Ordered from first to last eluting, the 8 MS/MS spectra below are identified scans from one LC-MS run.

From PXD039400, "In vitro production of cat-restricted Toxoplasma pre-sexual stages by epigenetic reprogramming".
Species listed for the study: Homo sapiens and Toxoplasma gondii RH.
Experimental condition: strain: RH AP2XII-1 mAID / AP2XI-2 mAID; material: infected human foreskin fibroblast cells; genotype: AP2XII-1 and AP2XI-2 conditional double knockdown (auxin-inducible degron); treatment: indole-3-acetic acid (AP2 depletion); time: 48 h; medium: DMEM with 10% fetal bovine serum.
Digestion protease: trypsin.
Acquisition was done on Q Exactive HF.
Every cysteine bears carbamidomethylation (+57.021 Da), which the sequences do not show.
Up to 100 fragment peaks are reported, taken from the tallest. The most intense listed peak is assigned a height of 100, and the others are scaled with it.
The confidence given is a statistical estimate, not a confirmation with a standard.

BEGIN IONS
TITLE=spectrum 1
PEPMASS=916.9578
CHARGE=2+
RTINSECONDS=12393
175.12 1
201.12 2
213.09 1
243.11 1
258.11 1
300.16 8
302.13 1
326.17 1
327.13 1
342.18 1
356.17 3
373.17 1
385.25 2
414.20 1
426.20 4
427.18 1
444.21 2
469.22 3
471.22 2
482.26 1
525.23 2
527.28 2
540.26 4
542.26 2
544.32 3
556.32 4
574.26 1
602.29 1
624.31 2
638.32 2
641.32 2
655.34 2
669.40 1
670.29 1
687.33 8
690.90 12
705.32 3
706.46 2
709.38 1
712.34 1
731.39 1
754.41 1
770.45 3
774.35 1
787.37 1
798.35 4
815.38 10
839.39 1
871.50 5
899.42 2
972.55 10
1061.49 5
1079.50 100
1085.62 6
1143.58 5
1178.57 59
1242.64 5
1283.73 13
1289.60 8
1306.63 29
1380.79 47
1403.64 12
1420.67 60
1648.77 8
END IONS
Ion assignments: 175.12 is y1, 243.11 is internal-NQ, 300.16 is b3, 342.18 is internal-NQV, 414.20 is internal-ADIN, 469.22 is y3, 471.22 is internal-DINQ, 527.28 is b5, 540.26 is y4, 638.32 is b6-NH3, 655.34 is b6, 687.33 is y5, 754.41 is b7, 798.35 is y6-NH3, 815.38 is y6, 899.42 is y7-NH3, 1061.49 is y8-H2O, 1079.50 is y8, 1178.57 is y9, 1289.60 is y10-NH3, 1306.63 is y10, 1403.64 is y11-NH3, 1420.67 is y11, 1648.77 is y13
Likeliest peptide: IADINQVYTQFAYMR
Confidence: secure
Close rivals: none close
Elemental formula: C83H125N21O24S
Backbone bonds with an ion: 11 of 14
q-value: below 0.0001
Protein: Proteasome subunit alpha type 6, putative (BN1205_102380, B9PPF2)
Species: Toxoplasma gondii
Residues the ladder does not order: I1-A2, Y8-T9, Y13-M14

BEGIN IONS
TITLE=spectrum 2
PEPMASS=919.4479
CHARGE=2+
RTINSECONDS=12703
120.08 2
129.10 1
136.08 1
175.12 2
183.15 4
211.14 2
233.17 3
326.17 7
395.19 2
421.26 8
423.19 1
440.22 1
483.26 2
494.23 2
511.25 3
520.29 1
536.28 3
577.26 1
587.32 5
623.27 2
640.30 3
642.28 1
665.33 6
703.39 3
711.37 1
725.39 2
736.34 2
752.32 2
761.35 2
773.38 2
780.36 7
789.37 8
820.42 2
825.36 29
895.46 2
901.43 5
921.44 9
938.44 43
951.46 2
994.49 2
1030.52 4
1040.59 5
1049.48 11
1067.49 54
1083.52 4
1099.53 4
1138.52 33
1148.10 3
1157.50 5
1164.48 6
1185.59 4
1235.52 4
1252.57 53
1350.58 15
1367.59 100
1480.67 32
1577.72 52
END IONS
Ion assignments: 120.08 is Imm-F, 175.12 is y1, 183.15 is internal-LP-CO, 211.14 is internal-LP, 233.17 is a2, 326.17 is internal-PLD, 421.26 is y3, 440.22 is internal-PLDN, 511.25 is internal-PLDNA, 536.28 is y4, 640.30 is internal-PLDNAE, 665.33 is y5, 780.36 is y13-H2O^2+, 789.37 is y13^2+, 825.36 is y6, 938.44 is y7, 1049.48 is y8-H2O, 1067.49 is y8, 1138.52 is y9, 1252.57 is y10, 1367.59 is y11, 1480.67 is y12, 1577.72 is y13
Likeliest peptide: FLPLDNAELCEDFVR
Confidence: secure
Close rivals: none close
Elemental formula: C82H124N20O26S
Backbone bonds with an ion: 12 of 14
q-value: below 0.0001
Protein: Uncharacterized protein (BN1205_102660, B9QJB6)
Species: Toxoplasma gondii
Residues the ladder does not order: F1-L2, F13-V14

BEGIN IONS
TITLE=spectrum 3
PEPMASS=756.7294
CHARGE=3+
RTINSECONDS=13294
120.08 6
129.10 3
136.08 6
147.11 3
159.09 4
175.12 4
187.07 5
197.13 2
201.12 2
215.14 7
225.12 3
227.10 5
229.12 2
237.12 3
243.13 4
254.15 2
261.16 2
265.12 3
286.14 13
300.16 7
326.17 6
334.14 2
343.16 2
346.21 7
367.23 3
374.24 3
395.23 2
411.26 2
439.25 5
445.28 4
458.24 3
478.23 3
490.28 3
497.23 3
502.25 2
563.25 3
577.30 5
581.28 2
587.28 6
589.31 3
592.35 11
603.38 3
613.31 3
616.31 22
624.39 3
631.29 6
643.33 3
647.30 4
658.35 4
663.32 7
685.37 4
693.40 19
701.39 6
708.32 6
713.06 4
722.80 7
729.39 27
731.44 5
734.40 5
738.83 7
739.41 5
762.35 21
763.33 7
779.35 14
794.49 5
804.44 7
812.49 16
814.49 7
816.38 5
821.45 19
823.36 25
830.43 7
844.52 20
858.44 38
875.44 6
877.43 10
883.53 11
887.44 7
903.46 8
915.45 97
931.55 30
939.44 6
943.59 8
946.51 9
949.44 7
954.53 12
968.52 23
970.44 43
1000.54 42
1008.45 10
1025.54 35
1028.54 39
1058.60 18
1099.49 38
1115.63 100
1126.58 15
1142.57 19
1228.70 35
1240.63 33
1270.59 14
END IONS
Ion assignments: 120.08 is Imm-F, 129.10 is y1-H2O, 147.11 is y1, 201.12 is y2-NH3, 300.16 is internal-LEG, 346.21 is y4, 445.28 is y5, 458.24 is b9^2+, 592.35 is y6, 613.31 is b12-H2O^2+, 616.31 is b6, 693.40 is y7, 729.39 is b7, 804.44 is y8-NH3, 821.45 is y8, 830.43 is a8, 858.44 is b8, 915.45 is b9, 968.52 is y9, 1000.54 is a10, 1025.54 is y10, 1028.54 is b10, 1126.58 is y11, 1142.57 is b11, 1240.63 is y12
Likeliest peptide: SRESGVLEGINTGFQTFVAGAK
Confidence: secure
Close rivals: none close
Elemental formula: C99H158N28O33
Backbone bonds with an ion: 14 of 21
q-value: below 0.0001
Protein: ARF1-directed GTPase-activating protein,putative (BN1205_066390, B9PME2)
Species: Toxoplasma gondii
Residues the ladder does not order: S1-V6, A19-A21

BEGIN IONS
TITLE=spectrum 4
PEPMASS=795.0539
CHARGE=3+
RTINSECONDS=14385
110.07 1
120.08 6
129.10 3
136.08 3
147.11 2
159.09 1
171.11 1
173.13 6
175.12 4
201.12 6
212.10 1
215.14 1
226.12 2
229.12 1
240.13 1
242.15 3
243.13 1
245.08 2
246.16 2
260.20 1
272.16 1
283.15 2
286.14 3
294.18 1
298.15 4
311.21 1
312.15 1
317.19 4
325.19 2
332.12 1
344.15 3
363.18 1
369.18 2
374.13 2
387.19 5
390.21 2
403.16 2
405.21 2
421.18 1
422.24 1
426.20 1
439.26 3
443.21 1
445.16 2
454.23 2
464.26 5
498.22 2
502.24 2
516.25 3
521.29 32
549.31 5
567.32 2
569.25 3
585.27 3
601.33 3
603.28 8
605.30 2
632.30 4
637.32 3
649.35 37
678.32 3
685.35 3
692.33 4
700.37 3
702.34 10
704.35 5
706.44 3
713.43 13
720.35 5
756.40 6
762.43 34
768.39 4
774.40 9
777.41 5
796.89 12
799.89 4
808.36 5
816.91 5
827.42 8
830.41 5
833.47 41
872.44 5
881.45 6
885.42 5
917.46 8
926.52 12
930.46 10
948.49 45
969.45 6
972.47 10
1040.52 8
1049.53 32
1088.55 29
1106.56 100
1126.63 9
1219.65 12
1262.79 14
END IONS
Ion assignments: 120.08 is Imm-F, 171.11 is internal-VA, 173.13 is a2, 175.12 is y1, 201.12 is b2, 215.14 is internal-EL-CO, 242.15 is internal-LQ, 243.13 is internal-EL, 245.08 is internal-ED, 246.16 is y2, 272.16 is b3, 286.14 is internal-VAD, 317.19 is y3, 369.18 is b4-H2O, 387.19 is b4, 405.21 is internal-FSVA, 445.16 is internal-AEDE, 464.26 is y4, 516.25 is b5-H2O, 521.29 is y5, 603.28 is b6-H2O, 649.35 is y6, 702.34 is b7-H2O, 720.35 is b7, 762.43 is y7, 796.89 is y15^2+, 833.47 is y8, 948.49 is y9, 1049.53 is y10, 1088.55 is y11-H2O, 1106.56 is y11, 1219.65 is y12
Likeliest peptide: TVADFSVAEDELGTDALQGFAAR
Confidence: secure
Close rivals: none close
Elemental formula: C103H159N27O38
Backbone bonds with an ion: 17 of 22
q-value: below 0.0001
Residues the ladder does not order: T1-V2, F5-V7, E9-E11

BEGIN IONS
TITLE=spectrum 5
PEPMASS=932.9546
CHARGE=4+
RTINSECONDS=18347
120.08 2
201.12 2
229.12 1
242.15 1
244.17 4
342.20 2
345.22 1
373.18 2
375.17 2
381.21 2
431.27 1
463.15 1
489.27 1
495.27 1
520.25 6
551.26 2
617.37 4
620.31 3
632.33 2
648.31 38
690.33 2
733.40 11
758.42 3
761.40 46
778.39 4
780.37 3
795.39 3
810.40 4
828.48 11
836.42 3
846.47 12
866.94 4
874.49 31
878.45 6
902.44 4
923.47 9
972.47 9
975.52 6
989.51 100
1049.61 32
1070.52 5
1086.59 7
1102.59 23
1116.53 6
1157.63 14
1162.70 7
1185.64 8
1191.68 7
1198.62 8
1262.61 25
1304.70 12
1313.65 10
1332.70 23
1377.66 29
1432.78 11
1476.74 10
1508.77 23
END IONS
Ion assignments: 120.08 is Imm-F, 201.12 is internal-LS, 229.12 is internal-ID, 242.15 is internal-QL, 244.17 is y2, 342.20 is internal-LID, 373.18 is b3, 375.17 is internal-CTL, 381.21 is b6^2+, 520.25 is b4, 617.37 is y5, 620.31 is a5, 648.31 is b5, 733.40 is a6, 761.40 is b6, 874.49 is b7, 972.47 is b8-NH3, 975.52 is y8, 989.51 is b8, 1070.52 is y28^3+, 1102.59 is b9, 1377.66 is b24^2+
Likeliest peptide: RSEFQLIDLSDDGFCTLLLENGETKDDLM[Oxidation]LPK
Confidence: probable
Close rivals: none close
Elemental formula: C161H258N40O57S2
Backbone bonds with an ion: 10 of 31
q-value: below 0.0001
Protein: Eukaryotic translation initiation factor 5A (BN1205_000540, A0A0F7V824)
Species: Toxoplasma gondii
Residues the ladder does not order: R1-E3, S10-T24, K25-D27, L28-L30, P31-K32

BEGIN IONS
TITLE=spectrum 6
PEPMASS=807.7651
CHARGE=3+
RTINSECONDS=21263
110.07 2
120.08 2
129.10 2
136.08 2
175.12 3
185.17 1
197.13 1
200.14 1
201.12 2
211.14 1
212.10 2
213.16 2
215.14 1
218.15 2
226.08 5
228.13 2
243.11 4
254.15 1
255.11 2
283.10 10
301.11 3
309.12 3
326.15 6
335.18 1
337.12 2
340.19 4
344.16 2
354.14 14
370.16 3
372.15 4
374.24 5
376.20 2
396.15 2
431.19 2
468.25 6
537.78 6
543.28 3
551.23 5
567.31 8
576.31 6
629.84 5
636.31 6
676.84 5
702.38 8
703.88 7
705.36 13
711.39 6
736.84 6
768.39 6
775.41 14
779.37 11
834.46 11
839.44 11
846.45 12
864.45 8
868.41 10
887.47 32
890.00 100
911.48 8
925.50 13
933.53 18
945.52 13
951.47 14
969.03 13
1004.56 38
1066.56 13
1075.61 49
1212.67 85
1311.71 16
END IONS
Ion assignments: 110.07 is Imm-H, 120.08 is Imm-F, 129.10 is y1-H2O, 200.14 is y2-H2O, 201.12 is y2-NH3, 211.14 is internal-PL, 218.15 is y2, 226.08 is b2-H2O, 228.13 is internal-QV, 283.10 is b3-H2O, 301.11 is b3, 340.19 is internal-PLE, 344.16 is a4, 354.14 is b4-H2O, 372.15 is b4, 374.24 is y4, 567.31 is internal-PLEQV, 711.39 is y14-H2O^2+, 834.46 is y8, 890.00 is y17^2+, 925.50 is y18^2+, 933.53 is y9, 969.03 is y19^2+, 1004.56 is y10, 1075.61 is y11, 1212.67 is y12
Likeliest peptide: ENGALSAPLEQVHAAVELFAGVAK
Confidence: secure
Close rivals: none close
Elemental formula: C108H173N29O34
Backbone bonds with an ion: 12 of 23
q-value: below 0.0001
Protein: Thioredoxin domain protein (BN1205_075635, A0A0F7UZN1)
Species: Toxoplasma gondii
Residues the ladder does not order: E1-G3, P8-V12, E17-A20, G21-V22, A23-K24

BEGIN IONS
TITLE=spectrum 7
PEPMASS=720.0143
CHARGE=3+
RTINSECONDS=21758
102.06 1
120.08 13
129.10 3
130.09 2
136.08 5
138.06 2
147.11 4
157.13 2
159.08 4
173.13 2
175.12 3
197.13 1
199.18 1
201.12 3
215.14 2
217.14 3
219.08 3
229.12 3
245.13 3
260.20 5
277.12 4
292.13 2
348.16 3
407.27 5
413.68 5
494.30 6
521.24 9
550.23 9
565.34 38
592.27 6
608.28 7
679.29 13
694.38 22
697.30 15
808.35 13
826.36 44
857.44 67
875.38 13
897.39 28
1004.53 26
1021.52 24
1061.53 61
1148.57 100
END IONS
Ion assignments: 102.06 is Imm-E, 120.08 is Imm-F, 129.10 is y1-H2O, 130.09 is y1-NH3, 136.08 is Imm-Y, 147.11 is y1, 173.13 is internal-LS-CO, 201.12 is internal-LS, 217.14 is internal-PF-CO, 219.08 is b2, 245.13 is internal-PF, 260.20 is y2, 277.12 is internal-FE, 292.13 is internal-SGF, 348.16 is internal-FEA, 407.27 is y3, 550.23 is b5, 565.34 is y5, 679.29 is b6-H2O, 694.38 is y6, 697.30 is b6, 808.35 is b7-H2O, 826.36 is b7, 857.44 is y7, 897.39 is b8, 1061.53 is y9, 1148.57 is y10
Likeliest peptide: AM[Oxidation]SPFFEALSGFYEGTFLK
Confidence: secure
Close rivals: none close
Elemental formula: C103H144N20O29S
Backbone bonds with an ion: 13 of 18
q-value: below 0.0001
Protein: Thioredoxin domain-containing protein (BN1205_086390, B9Q1X5)
Species: Toxoplasma gondii
Residues the ladder does not order: A1-M2, S3-F5, G11-F12, G15-T16

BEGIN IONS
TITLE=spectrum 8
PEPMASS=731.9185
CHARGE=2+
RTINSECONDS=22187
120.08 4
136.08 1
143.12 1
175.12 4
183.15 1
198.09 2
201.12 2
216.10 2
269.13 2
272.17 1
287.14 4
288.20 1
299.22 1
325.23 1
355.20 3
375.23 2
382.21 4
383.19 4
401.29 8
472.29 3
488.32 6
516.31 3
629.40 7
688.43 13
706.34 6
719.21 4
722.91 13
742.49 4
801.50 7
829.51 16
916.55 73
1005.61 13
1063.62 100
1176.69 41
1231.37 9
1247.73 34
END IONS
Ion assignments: 120.08 is Imm-F, 175.12 is y1, 198.09 is b2-H2O, 201.12 is internal-SL, 216.10 is b2, 269.13 is b3-H2O, 287.14 is b3, 288.20 is y2, 382.21 is b4-H2O, 383.19 is b4-NH3, 401.29 is y3, 516.31 is y4, 629.40 is y5, 722.91 is parent-H2O^2+, 742.49 is y6, 829.51 is y7, 916.55 is y8, 1063.62 is y9, 1176.69 is y10, 1247.73 is y11
Likeliest peptide: QSALFSSLLDLLR
Confidence: secure
Close rivals: none close
Elemental formula: C66H111N17O20
Backbone bonds with an ion: 11 of 12
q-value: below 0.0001
Residues the ladder does not order: Q1-S2